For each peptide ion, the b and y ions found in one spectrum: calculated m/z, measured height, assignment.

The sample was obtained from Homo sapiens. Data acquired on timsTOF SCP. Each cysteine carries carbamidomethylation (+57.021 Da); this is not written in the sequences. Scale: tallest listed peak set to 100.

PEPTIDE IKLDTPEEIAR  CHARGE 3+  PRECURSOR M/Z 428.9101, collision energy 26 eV
334.7025; 100.0 (b6++)
357.6927; 58.5 (y6++)
359.2401; 85.5 (y3)
470.2973; 46.5 (b4)
488.2827; 55.3 (y4)
571.3450; 5.7 (b5)
617.3253; 98.1 (y5)
668.3978; 53.5 (b6)
714.3781; 30.2 (y6)
930.4527; 33.3 (y8)

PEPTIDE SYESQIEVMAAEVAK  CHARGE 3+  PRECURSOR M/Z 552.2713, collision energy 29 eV
317.2183; 91.4 (y3)
409.7257; 73.6 (y8++)
446.2609; 100.0 (y4)
467.1772; 60.9 (b4)
474.2469; 28.1 (y9++)
517.2980; 51.7 (y5)
588.3351; 79.3 (y6)
595.2358; 50.0 (b5)
708.3199; 16.1 (b6)
719.3756; 44.3 (y7)
818.4440; 28.7 (y8)
837.3625; 29.3 (b7)
947.4866; 33.3 (y9)
1060.5707; 44.3 (y10)

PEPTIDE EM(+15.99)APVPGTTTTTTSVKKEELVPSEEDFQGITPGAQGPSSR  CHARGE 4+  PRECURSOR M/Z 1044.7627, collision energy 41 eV
277.0853; 44.3 (b2)
348.1224; 77.1 (b3)
428.7172; 86.9 (y9++)
446.2358; 66.4 (y4)
479.2411; 45.1 (y10++)
503.2572; 54.9 (y5)
544.2436; 18.0 (b5)
631.3158; 100.0 (y6)
759.3708; 53.3 (y15++)
759.3744; 50.8 (y8)
856.4272; 49.2 (y9)
938.4720; 65.6 (b18++)
957.4749; 64.7 (y10)
1127.5803; 36.9 (y12)
1201.1119; 67.2 (b23++)
1255.6389; 54.9 (y13)

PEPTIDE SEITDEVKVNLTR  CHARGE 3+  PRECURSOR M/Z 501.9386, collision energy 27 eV
431.2137; 86.7 (b4)
479.7876; 77.2 (y8++)
503.2936; 46.8 (y4)
537.3011; 64.6 (y9++)
587.8250; 100.0 (y10++)
644.3670; 55.7 (y11++)

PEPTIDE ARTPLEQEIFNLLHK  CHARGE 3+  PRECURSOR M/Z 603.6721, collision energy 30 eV
284.1717; 40.8 (y2)
312.6950; 97.9 (y5++)
329.1932; 34.7 (b3)
334.6899; 17.0 (b6++)
397.2558; 58.5 (y3)
398.7192; 72.1 (b7++)
426.2459; 100.0 (b4)
463.2405; 59.2 (b8++)
510.3398; 50.3 (y4)
519.7825; 76.2 (b9++)
539.3300; 100.0 (b5)
593.3168; 66.7 (b10++)
624.3828; 83.7 (y5)
635.8431; 64.6 (y10++)
650.3383; 62.6 (b11++)
668.3726; 83.0 (b6)
706.8802; 51.0 (b12++)
771.4512; 79.6 (y6)
796.4312; 36.1 (b7)
831.9517; 64.6 (b14++)
869.4860; 17.7 (y14++)
884.5353; 56.4 (y7)
925.4738; 59.9 (b8)
1013.5778; 47.6 (y8)
1038.5579; 37.4 (b9)
1141.6365; 42.2 (y9)

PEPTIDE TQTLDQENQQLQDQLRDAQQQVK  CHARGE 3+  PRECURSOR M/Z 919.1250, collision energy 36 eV
230.1135; 57.7 (b2)
331.1612; 57.1 (b3)
444.2453; 100.0 (b4)
559.2722; 16.5 (b5)
630.3569; 28.8 (y5)
687.3308; 52.3 (b6)
701.3940; 45.9 (y6)
785.4208; 62.9 (y13++)
816.3734; 46.5 (b7)
913.4794; 51.2 (y15++)
930.4163; 30.6 (b8)
1035.0221; 63.5 (y17++)
1058.4749; 5.3 (b9)
1099.0514; 39.4 (y18++)
1213.1069; 52.3 (y20++)
1263.6307; 47.7 (y21++)

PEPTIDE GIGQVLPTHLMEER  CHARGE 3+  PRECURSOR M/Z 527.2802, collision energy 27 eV
304.1616; 48.4 (y2)
407.6974; 56.8 (y6++)
452.2560; 72.6 (b9++)
455.2613; 40.5 (b5)
506.7477; 100.0 (y8++)
563.2897; 37.4 (y9++)
564.2446; 52.1 (y4)
677.3287; 21.1 (y5)
705.3639; 47.4 (y12++)
1012.4880; 22.6 (y8)
1125.5721; 15.3 (y9)

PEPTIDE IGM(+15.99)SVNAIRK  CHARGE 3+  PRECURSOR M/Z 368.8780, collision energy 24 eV
318.1482; 100.0 (b3)
416.2980; 77.9 (y3)
601.3780; 94.7 (y5)
700.4464; 47.4 (y6)
787.4785; 82.1 (y7)

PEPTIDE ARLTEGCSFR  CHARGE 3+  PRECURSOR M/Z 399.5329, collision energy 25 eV
313.6394; 60.5 (y5++)
322.1874; 47.4 (y2)
341.2296; 32.4 (b3)
409.2194; 100.0 (y3)
442.2773; 32.8 (b4)
569.2501; 43.5 (y4)
571.3198; 66.0 (b5)
626.2715; 64.4 (y5)
628.3413; 25.3 (b6)
788.3719; 15.8 (b7)
856.3618; 38.3 (y7)

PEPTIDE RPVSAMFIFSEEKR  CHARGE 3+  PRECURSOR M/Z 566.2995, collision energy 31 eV
432.2565; 22.5 (y3)
511.2987; 75.3 (b5)
561.2991; 100.0 (y4)
642.3392; 27.0 (b6)
648.3311; 67.4 (y5)
789.4076; 74.2 (b7)
795.3995; 51.7 (y6)

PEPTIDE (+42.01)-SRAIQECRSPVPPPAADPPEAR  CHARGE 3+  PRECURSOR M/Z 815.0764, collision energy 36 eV
657.3461; 60.9 (y13++)
727.3734; 73.0 (b6)
809.4119; 72.2 (b14++)
987.4785; 74.8 (y18++)
1043.5051; 100.0 (b8)

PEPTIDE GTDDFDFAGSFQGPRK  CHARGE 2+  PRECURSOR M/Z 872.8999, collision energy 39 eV
457.2881; 72.6 (y4)
585.3467; 67.1 (y5)
651.2256; 91.8 (b6)
732.4152; 100.0 (y6)
798.2941; 64.4 (b7)
819.4471; 80.8 (y7)
876.4686; 41.1 (y8)
947.5057; 82.2 (y9)
1094.5741; 47.9 (y10)

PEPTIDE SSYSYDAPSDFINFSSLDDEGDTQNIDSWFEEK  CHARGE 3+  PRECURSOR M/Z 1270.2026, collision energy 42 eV
405.1980; 80.5 (y3)
552.2664; 77.3 (y4)
588.2300; 45.3 (b5)
648.2988; 77.3 (y10++)
698.8226; 82.0 (y11++)
703.2570; 58.6 (b6)
738.3457; 69.5 (y5)
774.2941; 42.2 (b7)
784.8468; 64.1 (y13++)
825.3777; 68.8 (y6)
849.3681; 93.0 (y14++)
940.4047; 33.6 (y7)
958.3788; 47.7 (b9)
964.3950; 67.2 (y16++)
1064.4531; 86.7 (y18++)
1073.4058; 25.8 (b10)
1107.9691; 60.9 (y19++)
1167.5317; 51.6 (y9)
1220.4742; 7.0 (b11)
1238.5248; 100.0 (y21++)
1333.5582; 30.5 (b12)
1518.1569; 57.0 (y26++)
1594.6697; 28.9 (b14)
1611.1890; 50.8 (y28++)